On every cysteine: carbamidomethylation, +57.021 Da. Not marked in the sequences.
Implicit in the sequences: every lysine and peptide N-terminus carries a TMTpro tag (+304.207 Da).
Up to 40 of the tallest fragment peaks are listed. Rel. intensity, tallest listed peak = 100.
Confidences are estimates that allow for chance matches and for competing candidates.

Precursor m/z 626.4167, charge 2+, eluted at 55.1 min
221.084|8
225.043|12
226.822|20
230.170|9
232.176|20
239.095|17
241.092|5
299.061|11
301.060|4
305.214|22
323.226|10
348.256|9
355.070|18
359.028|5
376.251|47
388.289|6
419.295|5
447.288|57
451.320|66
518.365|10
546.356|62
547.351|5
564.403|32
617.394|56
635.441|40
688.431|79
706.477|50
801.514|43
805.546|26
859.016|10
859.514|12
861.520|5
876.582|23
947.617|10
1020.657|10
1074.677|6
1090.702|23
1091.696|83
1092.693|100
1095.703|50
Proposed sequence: AAVAAIK 0.99
Mods: only the fixed ones; Formula: C45[13C]14H104N10[15N]4O14; Intensity explained: 58%; Measured neutral mass: 1250.819 Da; Residues the ladder does not order: none
Fragment matches: 305.214 whole tag, 348.256 a1, 376.251 b1, 419.295 a2, 447.288 b2, 451.320 y1, 518.365 a3, 546.356 b3, 564.403 y2, 617.394 b4, 635.441 y3, 688.431 b5, 706.477 y4, 801.514 b6, 805.546 y5, 876.582 y6

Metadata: Proteins were digested with trypsin. Acquired on Orbitrap Fusion Lumos.